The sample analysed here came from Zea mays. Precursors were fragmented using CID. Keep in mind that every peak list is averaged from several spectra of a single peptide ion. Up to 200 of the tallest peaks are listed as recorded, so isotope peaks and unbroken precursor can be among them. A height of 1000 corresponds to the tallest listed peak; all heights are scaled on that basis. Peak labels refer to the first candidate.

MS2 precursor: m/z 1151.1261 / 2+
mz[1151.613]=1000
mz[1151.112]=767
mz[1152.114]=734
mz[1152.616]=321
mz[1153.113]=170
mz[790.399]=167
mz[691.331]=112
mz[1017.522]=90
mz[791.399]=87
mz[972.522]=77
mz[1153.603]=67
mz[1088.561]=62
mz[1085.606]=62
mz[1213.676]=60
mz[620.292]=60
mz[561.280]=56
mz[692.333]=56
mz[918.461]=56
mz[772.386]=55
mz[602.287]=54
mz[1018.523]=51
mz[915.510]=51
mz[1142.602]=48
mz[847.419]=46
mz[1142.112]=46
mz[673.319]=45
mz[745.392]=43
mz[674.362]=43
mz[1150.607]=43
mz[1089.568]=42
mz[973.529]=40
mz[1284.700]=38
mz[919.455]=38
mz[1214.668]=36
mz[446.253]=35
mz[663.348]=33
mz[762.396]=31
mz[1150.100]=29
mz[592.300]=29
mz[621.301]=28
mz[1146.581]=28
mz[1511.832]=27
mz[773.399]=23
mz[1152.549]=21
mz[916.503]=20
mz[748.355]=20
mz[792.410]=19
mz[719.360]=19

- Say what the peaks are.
  446.253 y4 | 561.280 y5 | 674.362 y6 | 745.392 y7 | 915.510 y9 | 972.522 y10 | 1085.606 y11 | 1284.700 y14 | 1511.832 y17 | 620.292 b7 | 691.331 b8 | 790.399 b9 | 847.419 b10 | 918.461 b11 | 1017.522 b12 | 1088.561 b13 | 602.287 b7-18 | 673.319 b8-18 | 772.386 b9-18 | 592.300 a7 | 762.396 a9 | 1142.112 p-18(2+) | 1151.112 p(2+) | 621.301 b7+i | 692.333 b8+i | 773.399 b9-18+i | 791.399 b9+i | 792.410 b9+2i | 916.503 y9+i | 919.455 b11+i | 973.529 y10+i | 1018.523 b12+i | 1089.568 b13+i | 1142.602 p-18(2+)+i | 1151.613 p(2+)+i | 1152.114 p(2+)+2i | 1152.616 p(2+)+3i

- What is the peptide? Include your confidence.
  YGAGTGLAVGAVAGALGGLAIDEAVK, near certain, 99%

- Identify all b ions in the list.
  b7, b8, b9, b10, b11, b12 and b13.

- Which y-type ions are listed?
  y4, y5, y6, y7, y9, y10, y11, y14 and y17.

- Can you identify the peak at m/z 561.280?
  You are looking at y5 at m/z 561.280, which corresponds to the last 5 residues (DEAVK), charge 1+.